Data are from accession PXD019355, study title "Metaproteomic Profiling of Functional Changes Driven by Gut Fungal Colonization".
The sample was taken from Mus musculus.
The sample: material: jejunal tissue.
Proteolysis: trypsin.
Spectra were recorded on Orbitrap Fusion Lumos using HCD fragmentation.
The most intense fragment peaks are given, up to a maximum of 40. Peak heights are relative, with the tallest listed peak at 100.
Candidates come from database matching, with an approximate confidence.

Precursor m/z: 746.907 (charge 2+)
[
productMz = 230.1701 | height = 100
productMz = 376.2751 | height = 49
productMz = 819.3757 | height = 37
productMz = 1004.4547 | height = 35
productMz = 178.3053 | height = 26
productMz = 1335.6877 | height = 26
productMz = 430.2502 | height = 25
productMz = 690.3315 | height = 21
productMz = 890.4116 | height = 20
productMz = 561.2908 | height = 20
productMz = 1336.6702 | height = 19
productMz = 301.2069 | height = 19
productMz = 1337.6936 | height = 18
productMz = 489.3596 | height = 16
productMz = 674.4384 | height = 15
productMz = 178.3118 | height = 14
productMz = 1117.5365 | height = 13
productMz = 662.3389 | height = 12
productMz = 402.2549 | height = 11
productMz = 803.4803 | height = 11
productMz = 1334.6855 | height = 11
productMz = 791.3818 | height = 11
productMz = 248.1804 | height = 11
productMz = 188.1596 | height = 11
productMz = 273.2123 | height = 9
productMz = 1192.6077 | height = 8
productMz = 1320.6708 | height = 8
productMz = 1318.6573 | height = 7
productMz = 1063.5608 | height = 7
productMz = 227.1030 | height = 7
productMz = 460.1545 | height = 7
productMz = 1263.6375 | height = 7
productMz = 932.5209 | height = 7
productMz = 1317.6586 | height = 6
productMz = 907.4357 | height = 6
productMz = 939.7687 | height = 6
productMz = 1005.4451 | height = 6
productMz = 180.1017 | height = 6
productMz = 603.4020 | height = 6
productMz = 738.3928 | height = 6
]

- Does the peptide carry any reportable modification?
  Affirmative: a TMT 6/10/11-plex tag on the N-terminus and a TMT 6/10/11-plex tag on K9.

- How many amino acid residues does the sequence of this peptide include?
  Length: 9 residues.

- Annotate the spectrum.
  376.2751 y1 +K(+229.16), 489.3596 y2 +I, 603.4020 y3 +N, 674.4384 y4 +A, 803.4803 y5 +E, 932.5209 y6 +E, 1063.5608 y7 +M, 1192.6077 y8 +E, 301.2069 b1 +(+229.16)-A, 430.2502 b2 +E, 561.2908 b3 +M, 690.3315 b4 +E, 819.3757 b5 +E, 890.4116 b6 +A, 1004.4547 b7 +N, 1117.5365 b8 +I, 273.2123 a1, 402.2549 a2, 662.3389 a4, 791.3818 a5, 738.3928 prec-NH3 2+, 230.1701 cleaved tag

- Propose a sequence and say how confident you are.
  (+229.16)-AEMEEANIK(+229.16) (confidence 0.99)

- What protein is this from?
  Dehydrogenase/reductase SDR family member 7B (Dhrs7b, Q99J47), residues 221 to 229.

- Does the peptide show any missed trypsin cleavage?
  No missed sites.

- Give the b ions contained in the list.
  b1, b2, b3, b4, b5, b6, b7 and b8.